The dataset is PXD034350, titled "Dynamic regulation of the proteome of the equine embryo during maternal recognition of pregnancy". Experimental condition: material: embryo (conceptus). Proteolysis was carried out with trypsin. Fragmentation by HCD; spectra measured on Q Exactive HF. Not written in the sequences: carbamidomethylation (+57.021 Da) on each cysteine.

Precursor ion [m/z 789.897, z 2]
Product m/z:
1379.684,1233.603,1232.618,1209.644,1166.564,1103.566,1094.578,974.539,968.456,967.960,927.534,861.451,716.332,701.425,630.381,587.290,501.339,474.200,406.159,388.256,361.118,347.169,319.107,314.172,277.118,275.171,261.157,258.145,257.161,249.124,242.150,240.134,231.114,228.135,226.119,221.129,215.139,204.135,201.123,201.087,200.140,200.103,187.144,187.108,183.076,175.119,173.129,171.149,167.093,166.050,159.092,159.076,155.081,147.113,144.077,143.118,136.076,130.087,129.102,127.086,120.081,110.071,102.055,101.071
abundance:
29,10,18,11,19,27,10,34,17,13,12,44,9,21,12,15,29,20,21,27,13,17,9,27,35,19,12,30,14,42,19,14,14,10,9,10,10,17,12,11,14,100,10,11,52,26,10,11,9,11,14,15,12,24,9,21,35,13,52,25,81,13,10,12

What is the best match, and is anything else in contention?
1. AQFEELCAELLQK | 0.99

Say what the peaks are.
y1 = 147.113 | y2 = 275.171 | y3 = 388.256 | y4 = 501.339 | y5 = 630.381 | y6 = 701.425 | y7 = 861.451 | y8 = 974.539 | y9 = 1103.566 | y10 = 1232.618 | y11 = 1379.684 | b2 = 200.103 | b3 = 347.169 | y1-H2O = 129.102 | y1-NH3 = 130.087 | y2-H2O = 257.161 | y2-NH3 = 258.145 | b2-NH3 = 183.076 | internal AE = 201.087 | internal LQ = 242.150 | internal FE-CO = 249.124 | internal FE = 277.118 | internal AEL = 314.172 | internal CAE = 361.118 | internal FEE = 406.159 | internal ELCA = 474.200 | imm(Q) = 101.071 | imm(E) = 102.055 | imm(F) = 120.081

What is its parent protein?
Heat shock protein 105 kDa (HSPH1, A0A5F5PI06), residues 314 to 326.

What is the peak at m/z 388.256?
Ion y3 is the peak at m/z 388.256: the last 3 residues (LQK), charge 1+.

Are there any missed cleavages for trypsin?
No.